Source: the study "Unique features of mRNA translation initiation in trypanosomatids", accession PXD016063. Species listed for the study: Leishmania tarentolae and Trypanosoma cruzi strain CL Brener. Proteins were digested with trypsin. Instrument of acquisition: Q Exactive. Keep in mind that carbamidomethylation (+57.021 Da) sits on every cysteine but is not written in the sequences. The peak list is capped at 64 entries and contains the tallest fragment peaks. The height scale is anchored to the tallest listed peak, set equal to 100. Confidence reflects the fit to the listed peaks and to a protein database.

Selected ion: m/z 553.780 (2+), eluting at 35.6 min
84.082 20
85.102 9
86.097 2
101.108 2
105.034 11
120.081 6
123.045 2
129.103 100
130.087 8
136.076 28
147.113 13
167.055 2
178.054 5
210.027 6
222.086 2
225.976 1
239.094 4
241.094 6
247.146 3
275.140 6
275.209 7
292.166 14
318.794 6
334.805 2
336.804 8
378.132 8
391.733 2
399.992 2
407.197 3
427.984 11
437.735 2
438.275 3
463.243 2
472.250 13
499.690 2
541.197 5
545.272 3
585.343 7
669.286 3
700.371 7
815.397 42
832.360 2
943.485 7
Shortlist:
1. YKDDFYKK (99%)
Bonds covered: 7 of 7 | Observed mass: 1105.545 Da
Peaks accounted for: 84.082: K-NH3 immonium, 101.108: K immonium, 120.081: F immonium, 129.103: y1-H2O+, 130.087: y1-NH3+, 136.076: Y immonium, 147.113: y1+, 275.140: b2-NH3+, 275.209: y2+, 292.166: b2+, 378.132: DDF internal, 407.197: b3+, 438.275: y3+, 463.243: y7-H2O++, 472.250: y7++, 541.197: DDFY internal, 545.272: precursor-NH3++, 585.343: y4+, 669.286: b5+, 700.371: y5+, 815.397: y6+, 832.360: b6+, 943.485: y7+